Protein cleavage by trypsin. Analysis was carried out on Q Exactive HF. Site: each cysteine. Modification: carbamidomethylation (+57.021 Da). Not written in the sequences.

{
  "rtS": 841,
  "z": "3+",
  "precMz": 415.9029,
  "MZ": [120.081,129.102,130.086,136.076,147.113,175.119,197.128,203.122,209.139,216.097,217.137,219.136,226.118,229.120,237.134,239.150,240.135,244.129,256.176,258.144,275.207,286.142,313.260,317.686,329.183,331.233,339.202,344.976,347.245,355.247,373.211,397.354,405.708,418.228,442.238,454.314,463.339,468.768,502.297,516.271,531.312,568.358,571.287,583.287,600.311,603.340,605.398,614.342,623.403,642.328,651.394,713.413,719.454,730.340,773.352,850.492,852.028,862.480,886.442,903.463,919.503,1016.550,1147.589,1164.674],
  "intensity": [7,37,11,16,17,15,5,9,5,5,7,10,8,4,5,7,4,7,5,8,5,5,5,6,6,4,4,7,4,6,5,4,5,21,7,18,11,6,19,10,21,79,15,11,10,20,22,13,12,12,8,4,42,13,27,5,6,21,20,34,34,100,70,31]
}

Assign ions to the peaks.
129.10 y1-H2O; 130.09 y1-NH3; 147.11 y1; 239.15 b2-NH3; 256.18 b2; 355.25 b3; 418.23 y4; 454.31 b4; 531.31 y5; 568.36 b5; 651.39 b6-CH4SO

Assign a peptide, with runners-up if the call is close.
VRVVNM(ox)LDGVK, probability 0.99

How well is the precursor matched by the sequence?
A theoretical m/z of 415.9043 puts the error at -3.4 ppm.